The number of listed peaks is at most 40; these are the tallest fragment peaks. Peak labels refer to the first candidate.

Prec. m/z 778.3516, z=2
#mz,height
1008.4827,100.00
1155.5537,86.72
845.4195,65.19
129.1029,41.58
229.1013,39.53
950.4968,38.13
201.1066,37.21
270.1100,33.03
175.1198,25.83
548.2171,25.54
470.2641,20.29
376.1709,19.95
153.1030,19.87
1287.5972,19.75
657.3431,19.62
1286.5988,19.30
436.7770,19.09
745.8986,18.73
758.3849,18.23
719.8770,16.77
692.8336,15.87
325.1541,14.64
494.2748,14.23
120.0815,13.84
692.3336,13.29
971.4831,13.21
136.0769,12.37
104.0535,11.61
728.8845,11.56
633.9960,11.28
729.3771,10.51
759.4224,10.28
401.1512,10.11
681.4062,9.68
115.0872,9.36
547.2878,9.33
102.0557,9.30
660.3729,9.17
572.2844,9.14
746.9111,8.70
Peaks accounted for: 175.1198 y1 | 494.2748 y4 | 657.3431 y5 | 758.3849 y6 | 845.4195 y7 | 1008.4827 y8 | 1155.5537 y9 | 1286.5988 y10 | 692.3336 y11^2 | 270.1100 b3 | 401.1512 b4 | 548.2171 b5 | 201.1066 int(PM-CO) | 229.1013 int(PM) | 376.1709 int(PMF) | 104.0535 M immonium | 120.0815 F immonium | 136.0769 Y immonium | 692.8336 y11^2 isotope | 1287.5972 y10 isotope
First choice: GDPMFYSTYGYVR (99%)
Chemical formula: C72H98N16O21S; Bond coverage: 9 of 12; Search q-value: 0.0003; Measured neutral mass: 1554.689 Da

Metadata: Biological source: Desulfofundulus sp. TPOSR. Recorded for this sample: strain: TPOSR (DSM 110707); genome: GCF_011393055.1; material: cells; treatment: lactate (20 mM) as electron donor; time: mid-exponential phase. Digestion: trypsin. Data were collected with HCD fragmentation on Orbitrap Exploris 480.